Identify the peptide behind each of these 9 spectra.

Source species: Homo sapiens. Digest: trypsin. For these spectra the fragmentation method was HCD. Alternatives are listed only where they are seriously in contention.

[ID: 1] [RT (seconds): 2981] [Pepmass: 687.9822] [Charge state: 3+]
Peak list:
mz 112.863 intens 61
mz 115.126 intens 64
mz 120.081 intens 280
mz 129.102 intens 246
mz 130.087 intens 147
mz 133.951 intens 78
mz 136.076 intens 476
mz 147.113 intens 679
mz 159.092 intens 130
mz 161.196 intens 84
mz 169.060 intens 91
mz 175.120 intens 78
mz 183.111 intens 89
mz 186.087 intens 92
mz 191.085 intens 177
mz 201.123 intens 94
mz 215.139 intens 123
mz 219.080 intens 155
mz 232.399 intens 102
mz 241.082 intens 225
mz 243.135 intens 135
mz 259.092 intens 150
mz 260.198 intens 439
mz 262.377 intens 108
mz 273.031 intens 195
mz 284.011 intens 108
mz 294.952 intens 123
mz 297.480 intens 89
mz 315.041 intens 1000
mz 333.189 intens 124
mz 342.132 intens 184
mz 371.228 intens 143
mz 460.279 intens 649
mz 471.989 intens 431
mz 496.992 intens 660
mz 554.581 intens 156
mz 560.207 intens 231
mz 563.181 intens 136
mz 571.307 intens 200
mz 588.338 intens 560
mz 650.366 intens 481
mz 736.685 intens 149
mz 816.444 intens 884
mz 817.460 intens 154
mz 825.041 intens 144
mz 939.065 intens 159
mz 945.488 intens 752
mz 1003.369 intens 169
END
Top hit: MSPDEGQEELEEVQAELK with an M+1 precursor
Reliability: 0.90
Fragment ions:
129.10: y1-H2O
130.09: y1-NH3
147.11: y1
186.09: int(GQ)
191.09: a2
215.14: int(EL-CO)
219.08: b2
241.08: int(EE-H2O)
243.14: int(EL)
259.09: int(EE)
260.20: y2
342.13: int(PDE)
371.23: y3-H2O
460.28: y4
560.21: b5
571.31: y5-NH3
588.34: y5
816.44: y7
945.49: y8
1003.37: b9

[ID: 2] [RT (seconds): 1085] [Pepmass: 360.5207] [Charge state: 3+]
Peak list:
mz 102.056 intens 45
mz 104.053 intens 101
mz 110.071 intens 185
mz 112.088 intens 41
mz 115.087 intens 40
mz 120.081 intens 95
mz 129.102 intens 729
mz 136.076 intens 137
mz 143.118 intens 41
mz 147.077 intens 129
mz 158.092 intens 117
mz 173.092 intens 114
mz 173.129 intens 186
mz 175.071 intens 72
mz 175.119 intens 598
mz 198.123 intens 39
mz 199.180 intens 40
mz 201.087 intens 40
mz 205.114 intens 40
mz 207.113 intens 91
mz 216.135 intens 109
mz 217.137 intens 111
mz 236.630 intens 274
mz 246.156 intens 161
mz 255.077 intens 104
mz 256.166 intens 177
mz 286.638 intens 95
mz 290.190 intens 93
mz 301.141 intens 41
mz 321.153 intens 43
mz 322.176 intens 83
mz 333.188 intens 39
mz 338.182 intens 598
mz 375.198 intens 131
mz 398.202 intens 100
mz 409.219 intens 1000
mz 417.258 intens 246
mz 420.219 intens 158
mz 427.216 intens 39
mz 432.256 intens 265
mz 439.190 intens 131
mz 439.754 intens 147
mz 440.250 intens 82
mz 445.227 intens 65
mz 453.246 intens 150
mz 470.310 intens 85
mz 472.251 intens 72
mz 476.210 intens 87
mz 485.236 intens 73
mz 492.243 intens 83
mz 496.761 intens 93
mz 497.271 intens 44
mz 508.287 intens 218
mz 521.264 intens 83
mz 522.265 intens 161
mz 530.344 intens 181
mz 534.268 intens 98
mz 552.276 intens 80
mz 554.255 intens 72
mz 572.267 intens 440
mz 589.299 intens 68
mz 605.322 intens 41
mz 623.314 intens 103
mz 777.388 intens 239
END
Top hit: SSKGPDVAYR
Reliability: 0.99
Fragment ions:
112.09: immonium R-NH3
136.08: immonium Y
147.08: a2
158.09: y1-NH3
175.07: b2
175.12: y1
198.12: int(SK-H2O)
205.11: y3^2
216.14: int(SK)
286.64: b6^2
321.15: y2-NH3
338.18: y2
398.20: int(KGPD)
409.22: y3
453.25: y8^2
496.76: y9^2
508.29: y4
554.26: b6-H2O
572.27: b6
623.31: y5
777.39: y7

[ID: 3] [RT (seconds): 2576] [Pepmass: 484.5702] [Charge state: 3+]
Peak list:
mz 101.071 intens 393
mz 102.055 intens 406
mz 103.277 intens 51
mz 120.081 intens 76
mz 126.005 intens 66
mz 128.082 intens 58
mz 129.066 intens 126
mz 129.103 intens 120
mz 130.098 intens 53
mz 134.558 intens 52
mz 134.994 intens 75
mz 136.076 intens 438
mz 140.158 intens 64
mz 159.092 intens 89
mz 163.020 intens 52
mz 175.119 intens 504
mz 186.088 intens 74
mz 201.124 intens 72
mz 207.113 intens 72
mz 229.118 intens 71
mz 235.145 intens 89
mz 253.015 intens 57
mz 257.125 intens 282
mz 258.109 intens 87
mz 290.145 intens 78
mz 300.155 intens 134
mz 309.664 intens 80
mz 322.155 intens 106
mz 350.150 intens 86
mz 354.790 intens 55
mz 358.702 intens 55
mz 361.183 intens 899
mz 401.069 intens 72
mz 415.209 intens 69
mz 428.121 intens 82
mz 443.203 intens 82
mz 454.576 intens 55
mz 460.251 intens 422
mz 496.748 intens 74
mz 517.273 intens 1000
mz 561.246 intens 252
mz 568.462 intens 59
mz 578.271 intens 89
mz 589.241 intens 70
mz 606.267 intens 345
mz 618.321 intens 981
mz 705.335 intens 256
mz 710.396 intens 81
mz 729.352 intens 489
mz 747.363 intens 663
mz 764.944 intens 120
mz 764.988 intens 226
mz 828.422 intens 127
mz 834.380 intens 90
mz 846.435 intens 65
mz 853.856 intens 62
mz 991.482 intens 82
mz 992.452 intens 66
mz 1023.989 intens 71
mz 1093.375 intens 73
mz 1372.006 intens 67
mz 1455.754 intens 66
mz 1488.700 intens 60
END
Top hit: AGQWYVETGVADR
Reliability: 0.99
Fragment ions:
101.07: a2
102.06: immonium E
129.07: b2
136.08: immonium Y
159.09: immonium W
175.12: y1
186.09: int(GQ)
201.12: int(VE-CO)
229.12: int(VE)
257.13: b3
290.15: y2
309.66: y6^2
322.16: int(WY-CO)
350.15: int(WY)
361.18: y3
415.21: y8-NH3^2
443.20: b4
460.25: y4
517.27: y5
578.27: a5
589.24: b5-NH3
606.27: b5
618.32: y6
705.34: b6
729.35: y7-H2O
747.36: y7
828.42: y8-H2O
834.38: b7
846.44: y8
991.48: y9-H2O
992.45: b9

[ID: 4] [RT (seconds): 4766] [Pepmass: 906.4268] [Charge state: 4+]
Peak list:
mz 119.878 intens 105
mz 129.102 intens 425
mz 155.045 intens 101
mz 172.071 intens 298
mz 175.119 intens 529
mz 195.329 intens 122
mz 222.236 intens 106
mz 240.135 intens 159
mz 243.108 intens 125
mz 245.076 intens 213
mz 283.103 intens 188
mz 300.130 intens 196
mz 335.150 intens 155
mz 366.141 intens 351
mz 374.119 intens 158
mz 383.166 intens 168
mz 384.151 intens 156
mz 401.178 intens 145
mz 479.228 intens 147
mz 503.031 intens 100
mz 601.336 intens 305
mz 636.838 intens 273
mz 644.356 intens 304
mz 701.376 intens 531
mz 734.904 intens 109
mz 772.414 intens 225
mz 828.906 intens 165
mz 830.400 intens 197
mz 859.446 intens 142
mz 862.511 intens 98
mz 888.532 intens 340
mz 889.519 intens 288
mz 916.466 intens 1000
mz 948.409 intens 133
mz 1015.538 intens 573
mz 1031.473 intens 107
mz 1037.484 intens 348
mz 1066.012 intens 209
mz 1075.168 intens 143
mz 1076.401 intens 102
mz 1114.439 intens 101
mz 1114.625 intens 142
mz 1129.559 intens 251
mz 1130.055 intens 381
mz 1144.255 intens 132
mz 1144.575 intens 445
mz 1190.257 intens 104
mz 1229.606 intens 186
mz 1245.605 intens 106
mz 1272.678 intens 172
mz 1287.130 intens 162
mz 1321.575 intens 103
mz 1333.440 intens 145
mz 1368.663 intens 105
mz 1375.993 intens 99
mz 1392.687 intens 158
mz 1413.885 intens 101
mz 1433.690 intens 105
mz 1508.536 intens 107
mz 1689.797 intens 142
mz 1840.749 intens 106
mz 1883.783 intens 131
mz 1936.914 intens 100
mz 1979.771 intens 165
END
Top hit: GNQTIDEEYDSIKNNIEEEEKEVGSAGPVIC[+57.0215]R
Reliability: 0.99
Fragment ions:
155.05: b2-NH3
172.07: b2
175.12: y1
243.11: int(NQ)
245.08: int(DE)
283.10: b3-NH3
300.13: b3
335.15: y2
374.12: int(DEE)
383.17: b4-H2O
384.15: b4-NH3
401.18: b4
636.84: y12^2
644.36: y5
701.38: y6
772.41: y7
830.40: y15^2
859.45: y8
916.47: y9
1015.54: y10
1129.56: y20^2
1130.06: y20^2 isotope
1144.58: y11
1229.61: y22^2
1272.68: y12
1287.13: y23^2
1368.66: y24^2

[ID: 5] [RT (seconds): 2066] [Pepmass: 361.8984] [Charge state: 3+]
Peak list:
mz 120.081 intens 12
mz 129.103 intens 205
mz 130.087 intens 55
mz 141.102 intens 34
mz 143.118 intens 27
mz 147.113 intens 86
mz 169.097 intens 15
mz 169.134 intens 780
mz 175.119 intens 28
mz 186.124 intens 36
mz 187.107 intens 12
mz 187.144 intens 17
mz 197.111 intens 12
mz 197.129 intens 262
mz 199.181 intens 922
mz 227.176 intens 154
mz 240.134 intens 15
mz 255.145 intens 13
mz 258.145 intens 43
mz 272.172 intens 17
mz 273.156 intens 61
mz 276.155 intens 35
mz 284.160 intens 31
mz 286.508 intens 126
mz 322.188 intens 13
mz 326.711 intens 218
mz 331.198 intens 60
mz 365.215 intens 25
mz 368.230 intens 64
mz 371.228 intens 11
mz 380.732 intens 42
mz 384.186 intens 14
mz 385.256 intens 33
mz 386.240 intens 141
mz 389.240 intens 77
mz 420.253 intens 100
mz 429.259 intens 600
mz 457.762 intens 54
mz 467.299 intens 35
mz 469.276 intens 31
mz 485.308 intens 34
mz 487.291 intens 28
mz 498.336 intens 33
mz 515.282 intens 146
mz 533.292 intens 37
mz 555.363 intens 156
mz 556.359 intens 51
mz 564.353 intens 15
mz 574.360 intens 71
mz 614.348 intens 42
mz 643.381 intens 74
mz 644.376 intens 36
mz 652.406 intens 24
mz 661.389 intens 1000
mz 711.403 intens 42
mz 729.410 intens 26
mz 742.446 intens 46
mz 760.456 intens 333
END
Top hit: LIPVSGKLEK
Reliability: 0.99
Fragment ions:
129.10: y1-H2O
130.09: y1-NH3
147.11: y1
169.10: int(VS-H2O)
169.13: int(PV-CO)
186.12: int(GK)
187.11: int(VS)
197.13: int(PV)
199.18: a2
227.18: b2
255.15: int(SGK-H2O)
258.15: y2-H2O
273.16: int(SGK)
276.16: y2
284.16: int(PVS)
286.51: y8^3
331.20: y6^2
371.23: y3-H2O
380.73: y7^2
386.24: int(SGKL)
389.24: y3
420.25: y8-H2O^2
429.26: y8^2
469.28: int(PVSGK)
574.36: y5
643.38: y6-H2O
661.39: y6
742.45: y7-H2O
760.46: y7

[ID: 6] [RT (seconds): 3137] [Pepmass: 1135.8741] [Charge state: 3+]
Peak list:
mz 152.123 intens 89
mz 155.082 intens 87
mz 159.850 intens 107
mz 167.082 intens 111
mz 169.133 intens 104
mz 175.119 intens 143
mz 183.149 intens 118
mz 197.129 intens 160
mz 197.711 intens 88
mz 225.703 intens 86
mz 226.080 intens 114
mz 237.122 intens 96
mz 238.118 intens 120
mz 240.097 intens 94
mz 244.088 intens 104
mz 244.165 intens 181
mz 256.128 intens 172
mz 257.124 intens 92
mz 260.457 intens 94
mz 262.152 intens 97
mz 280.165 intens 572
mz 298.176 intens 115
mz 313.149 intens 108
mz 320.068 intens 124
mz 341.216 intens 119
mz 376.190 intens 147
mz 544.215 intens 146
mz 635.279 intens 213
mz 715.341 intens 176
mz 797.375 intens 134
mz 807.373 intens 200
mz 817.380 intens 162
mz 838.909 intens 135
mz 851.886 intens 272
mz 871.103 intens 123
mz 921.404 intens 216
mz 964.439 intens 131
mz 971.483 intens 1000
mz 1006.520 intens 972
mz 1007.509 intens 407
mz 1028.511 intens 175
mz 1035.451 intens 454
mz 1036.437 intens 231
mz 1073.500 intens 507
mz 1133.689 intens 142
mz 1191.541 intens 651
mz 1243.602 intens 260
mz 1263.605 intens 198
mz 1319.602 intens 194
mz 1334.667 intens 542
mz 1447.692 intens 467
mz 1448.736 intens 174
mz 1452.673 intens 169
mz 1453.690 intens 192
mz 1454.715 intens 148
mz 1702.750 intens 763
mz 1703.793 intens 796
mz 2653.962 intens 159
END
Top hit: GIPGFGNTGNISGAPVTYPSAGAQGVNNTASGN[+0.9840]NSR
Reliability: 0.85
Other candidates: GIPGFGNTGNISGAPVTYPSAGAQGVNNTASGNN[+0.9840]SR (0.05)
Fragment ions, assuming the first:
175.12: y1
238.12: int(PSA-H2O)
256.13: int(PSA)
257.12: int(GAQ)
262.15: y2
280.17: int(PVT-H2O)
298.18: int(PVT)
313.15: int(SGAP)
376.19: y3
635.28: y6
807.37: y8
851.89: y18^2
921.40: y9
1028.51: b11
1035.45: y10
1073.50: y22-NH3^2
1191.54: y12
1243.60: b14
1319.60: y13
1702.75: y18

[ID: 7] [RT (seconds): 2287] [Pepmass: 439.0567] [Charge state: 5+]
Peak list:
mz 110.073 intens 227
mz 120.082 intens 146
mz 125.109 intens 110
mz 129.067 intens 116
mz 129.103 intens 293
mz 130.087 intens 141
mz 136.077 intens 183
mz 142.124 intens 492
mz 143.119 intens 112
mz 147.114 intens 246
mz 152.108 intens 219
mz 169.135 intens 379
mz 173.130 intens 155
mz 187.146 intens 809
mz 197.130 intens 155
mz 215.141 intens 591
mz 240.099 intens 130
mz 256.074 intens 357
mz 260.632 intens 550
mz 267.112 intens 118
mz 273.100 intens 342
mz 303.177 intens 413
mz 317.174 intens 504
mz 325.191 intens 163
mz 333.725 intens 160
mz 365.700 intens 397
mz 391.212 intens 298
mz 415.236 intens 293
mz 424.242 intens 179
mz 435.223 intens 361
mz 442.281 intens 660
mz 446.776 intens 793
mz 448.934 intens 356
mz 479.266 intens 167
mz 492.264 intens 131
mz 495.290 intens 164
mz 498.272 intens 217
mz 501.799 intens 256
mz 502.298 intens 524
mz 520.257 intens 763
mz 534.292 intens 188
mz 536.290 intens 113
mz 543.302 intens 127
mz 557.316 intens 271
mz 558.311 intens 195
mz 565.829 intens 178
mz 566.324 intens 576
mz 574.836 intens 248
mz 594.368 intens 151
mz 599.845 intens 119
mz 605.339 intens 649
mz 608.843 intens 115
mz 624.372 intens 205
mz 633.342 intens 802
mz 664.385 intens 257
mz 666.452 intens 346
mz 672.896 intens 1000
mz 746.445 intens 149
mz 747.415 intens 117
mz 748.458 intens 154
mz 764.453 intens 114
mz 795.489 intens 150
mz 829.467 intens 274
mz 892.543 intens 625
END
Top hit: LTPGVHELPVQQPEHRILK
Reliability: 0.99
Fragment ions:
110.07: immonium H
129.10: y1-H2O
130.09: y1-NH3
147.11: y1
187.15: y3^2
197.13: b2-H2O
215.14: b2
267.11: int(HE)
303.18: b6^2
325.19: int(PVQ)
333.73: y5^2
391.21: int(PGVH)
415.24: b8-H2O^2
424.24: b8^2
446.78: y7^2
448.93: y11^3
479.27: int(VHEL)
501.80: y8-H2O^2
520.26: int(PGVHE)
565.83: y9-H2O^2
566.32: y9-NH3^2
574.84: y9^2
624.37: y10^2
633.34: int(PGVHEL)
664.39: y11-NH3^2
666.45: y5
672.90: y11^2
795.49: y6
829.47: b8-H2O
892.54: y7

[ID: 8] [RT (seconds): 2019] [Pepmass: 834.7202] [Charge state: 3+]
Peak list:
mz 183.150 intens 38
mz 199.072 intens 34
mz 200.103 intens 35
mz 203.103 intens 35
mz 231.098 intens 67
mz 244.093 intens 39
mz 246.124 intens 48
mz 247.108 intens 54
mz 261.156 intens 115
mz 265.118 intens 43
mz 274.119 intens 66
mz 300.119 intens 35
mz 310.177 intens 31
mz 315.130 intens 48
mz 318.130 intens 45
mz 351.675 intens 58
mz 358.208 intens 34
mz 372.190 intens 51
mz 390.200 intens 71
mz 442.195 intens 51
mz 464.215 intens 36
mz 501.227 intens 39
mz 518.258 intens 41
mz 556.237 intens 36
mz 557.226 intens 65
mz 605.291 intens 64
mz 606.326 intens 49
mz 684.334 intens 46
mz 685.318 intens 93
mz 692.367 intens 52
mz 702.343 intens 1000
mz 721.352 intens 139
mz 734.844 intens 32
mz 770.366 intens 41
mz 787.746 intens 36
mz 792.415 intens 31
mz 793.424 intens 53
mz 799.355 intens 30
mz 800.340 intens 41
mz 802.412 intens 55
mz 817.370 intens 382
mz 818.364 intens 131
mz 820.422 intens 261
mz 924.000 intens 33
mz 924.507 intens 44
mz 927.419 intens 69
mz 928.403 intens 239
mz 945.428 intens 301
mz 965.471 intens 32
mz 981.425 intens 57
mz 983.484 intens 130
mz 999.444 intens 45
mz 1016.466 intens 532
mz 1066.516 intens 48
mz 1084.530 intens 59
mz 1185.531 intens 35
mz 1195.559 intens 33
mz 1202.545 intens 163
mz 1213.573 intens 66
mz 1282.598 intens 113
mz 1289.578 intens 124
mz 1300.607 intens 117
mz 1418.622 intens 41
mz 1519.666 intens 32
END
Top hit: GAKTTFDVYTESWAQDPSQENK
Reliability: 0.99
Fragment ions:
200.10: int(AQ)
203.10: int(TT)
231.10: int(TE)
244.09: int(QD)
246.12: int(SW-CO)
247.11: int(YT-H2O)
261.16: y2
265.12: int(YT)
274.12: int(SW)
300.12: int(DPS)
315.13: int(AQD)
318.13: int(TES)
351.68: y6^2
358.21: b4
372.19: y3-H2O
390.20: y3
442.20: int(PSQE)
464.22: y8-H2O^2
501.23: y4-NH3
518.26: y4
556.24: int(PSQEN)
605.29: y5
606.33: b6
684.33: y6-H2O
685.32: y6-NH3
702.34: y6
721.35: b7
734.84: b13-H2O^2
770.37: b14-H2O^2
799.36: y7-H2O
800.34: y7-NH3
802.41: b8-H2O
817.37: y7
820.42: b8
927.42: y8-H2O
928.40: y8-NH3
945.43: y8
965.47: b9-H2O
983.48: b9
999.44: y9-NH3
1016.47: y9
1066.52: b10-H2O
1084.53: b10
1195.56: b11-H2O
1202.55: y10
1213.57: b11
1282.60: b12-H2O
1289.58: y11
1300.61: b12
1418.62: y12
1519.67: y13

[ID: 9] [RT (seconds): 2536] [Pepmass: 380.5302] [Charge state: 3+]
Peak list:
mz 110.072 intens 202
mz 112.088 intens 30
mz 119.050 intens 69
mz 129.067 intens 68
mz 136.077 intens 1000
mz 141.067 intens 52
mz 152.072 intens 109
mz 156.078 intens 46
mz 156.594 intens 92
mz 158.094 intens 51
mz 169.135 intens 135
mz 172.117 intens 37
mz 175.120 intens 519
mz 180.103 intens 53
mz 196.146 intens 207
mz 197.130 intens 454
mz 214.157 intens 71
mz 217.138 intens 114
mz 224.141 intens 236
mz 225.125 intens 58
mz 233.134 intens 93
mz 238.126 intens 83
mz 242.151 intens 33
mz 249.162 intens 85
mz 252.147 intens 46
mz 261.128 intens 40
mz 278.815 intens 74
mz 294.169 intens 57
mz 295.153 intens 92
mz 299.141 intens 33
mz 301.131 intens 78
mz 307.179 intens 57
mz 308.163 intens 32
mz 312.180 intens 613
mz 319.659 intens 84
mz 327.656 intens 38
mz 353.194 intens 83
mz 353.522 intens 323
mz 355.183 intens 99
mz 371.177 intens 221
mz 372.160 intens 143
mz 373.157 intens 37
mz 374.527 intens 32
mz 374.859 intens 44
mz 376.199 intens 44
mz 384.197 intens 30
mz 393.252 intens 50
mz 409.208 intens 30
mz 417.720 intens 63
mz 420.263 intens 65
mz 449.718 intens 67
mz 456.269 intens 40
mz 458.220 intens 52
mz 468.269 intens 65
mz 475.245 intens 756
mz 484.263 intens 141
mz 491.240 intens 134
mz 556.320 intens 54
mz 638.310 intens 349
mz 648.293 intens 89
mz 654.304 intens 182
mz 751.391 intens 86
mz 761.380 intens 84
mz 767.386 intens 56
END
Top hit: QLM[+15.9949]LYYHR
Reliability: 0.99
Fragment ions:
110.07: immonium H
112.09: immonium R-NH3
136.08: immonium Y
156.59: y2^2
158.09: y1-NH3
175.12: y1
214.16: a2
224.14: b2-H2O
225.13: b2-NH3
233.13: int(LM[+15.9949]-CO)
238.13: y3^2
242.15: b2
261.13: int(LM[+15.9949])
294.17: y2-H2O
295.15: y2-NH3
301.13: int(YH)
312.18: y2
319.66: y4^2
371.18: b3-H2O
372.16: b3-NH3
374.53: prec-H2O^3
374.86: prec-H2O^3 isotope
376.20: y5^2
417.72: y6-CH4SO^2
449.72: y6^2
458.22: y3-NH3
475.25: y3
484.26: b4-H2O
638.31: y4
751.39: y5